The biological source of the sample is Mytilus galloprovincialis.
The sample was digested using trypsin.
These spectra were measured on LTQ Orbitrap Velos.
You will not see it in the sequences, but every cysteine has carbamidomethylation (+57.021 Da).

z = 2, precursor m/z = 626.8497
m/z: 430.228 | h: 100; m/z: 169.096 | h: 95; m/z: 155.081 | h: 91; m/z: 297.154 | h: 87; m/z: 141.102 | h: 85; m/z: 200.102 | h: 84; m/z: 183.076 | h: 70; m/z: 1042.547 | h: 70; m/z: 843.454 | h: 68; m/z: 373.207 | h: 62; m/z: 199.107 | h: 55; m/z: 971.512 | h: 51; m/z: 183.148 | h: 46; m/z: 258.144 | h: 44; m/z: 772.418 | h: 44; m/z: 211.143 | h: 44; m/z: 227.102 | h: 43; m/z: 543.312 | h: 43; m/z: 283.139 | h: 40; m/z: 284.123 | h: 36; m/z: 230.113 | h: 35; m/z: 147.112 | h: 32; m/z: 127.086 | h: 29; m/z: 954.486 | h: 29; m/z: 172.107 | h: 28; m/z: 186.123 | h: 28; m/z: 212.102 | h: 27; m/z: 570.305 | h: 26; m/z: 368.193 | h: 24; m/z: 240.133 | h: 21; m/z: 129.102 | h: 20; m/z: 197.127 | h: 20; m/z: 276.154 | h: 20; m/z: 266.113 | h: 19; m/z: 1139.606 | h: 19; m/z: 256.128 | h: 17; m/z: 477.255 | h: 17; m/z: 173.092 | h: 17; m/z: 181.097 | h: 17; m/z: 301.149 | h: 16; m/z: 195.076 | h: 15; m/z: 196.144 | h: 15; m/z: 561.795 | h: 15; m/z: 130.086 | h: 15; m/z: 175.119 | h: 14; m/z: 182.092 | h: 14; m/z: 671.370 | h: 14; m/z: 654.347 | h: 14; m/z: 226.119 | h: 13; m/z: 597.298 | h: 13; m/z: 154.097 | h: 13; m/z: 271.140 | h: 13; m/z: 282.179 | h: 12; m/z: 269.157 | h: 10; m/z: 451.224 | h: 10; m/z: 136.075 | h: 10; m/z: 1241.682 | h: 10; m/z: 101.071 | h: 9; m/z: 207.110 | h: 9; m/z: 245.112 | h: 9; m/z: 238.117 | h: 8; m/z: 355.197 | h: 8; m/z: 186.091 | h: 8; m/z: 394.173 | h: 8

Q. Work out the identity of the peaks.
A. 147.112 is y(1), 276.154 is y(2), 373.207 is y(3), 430.228 is y(4), 543.312 is y(5), 671.370 is y(6), 772.418 is y(7), 843.454 is y(8), 971.512 is y(9), 1042.547 is y(10), 1139.606 is y(11), 570.305 is y(11)^2, 211.143 is b(2), 282.179 is b(3), 129.102 is y(1)-H2O, 130.086 is y(1)-NH3, 258.144 is y(2)-H2O, 355.197 is y(3)-H2O, 654.347 is y(6)-NH3, 954.486 is y(9)-NH3, 477.255 is y(9)-H2O^2, 561.795 is y(11)-NH3^2, 183.148 is a(2), 266.113 is internal-GPE-H2O, 271.140 is internal-AQA, 283.139 is internal-QAT-H2O, 284.123 is internal-GPE, 297.154 is internal-PAQ, 301.149 is internal-QAT, 368.193 is internal-PAQA, 597.298 is internal-PAQATQ, 101.071 is imm. Q

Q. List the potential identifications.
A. IPAQATQLGPEK - 0.99

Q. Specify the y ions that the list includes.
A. y1, y2, y3, y4, y5, y6, y7, y8, y9, y10 and y11.